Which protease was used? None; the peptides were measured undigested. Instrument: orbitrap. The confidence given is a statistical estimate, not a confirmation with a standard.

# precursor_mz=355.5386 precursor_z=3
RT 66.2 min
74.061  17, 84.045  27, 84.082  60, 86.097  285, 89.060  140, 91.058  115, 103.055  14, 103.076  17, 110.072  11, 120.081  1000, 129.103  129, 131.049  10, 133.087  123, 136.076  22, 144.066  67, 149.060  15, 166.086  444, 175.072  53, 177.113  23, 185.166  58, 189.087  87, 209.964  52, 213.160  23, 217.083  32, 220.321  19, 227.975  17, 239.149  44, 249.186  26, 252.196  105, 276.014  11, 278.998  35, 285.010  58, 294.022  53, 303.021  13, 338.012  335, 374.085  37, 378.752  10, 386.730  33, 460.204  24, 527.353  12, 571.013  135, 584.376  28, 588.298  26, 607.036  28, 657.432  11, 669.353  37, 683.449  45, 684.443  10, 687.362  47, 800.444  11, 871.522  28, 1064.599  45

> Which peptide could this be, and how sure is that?
DTKDKVLVF (prob. 99%)

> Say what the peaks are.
[(74.061, "imm. T"), (84.082, "imm. K-NH3"), (86.097, "imm. L/I"), (120.081, "imm. F"), (166.086, "y1"), (185.166, "internal VL-CO"), (189.087, "a2"), (213.160, "internal VL"), (217.083, "b2"), (460.204, "b4"), (588.298, "b5"), (669.353, "b6-H2O"), (687.362, "b6"), (800.444, "b7"), (1064.599, "precursor")]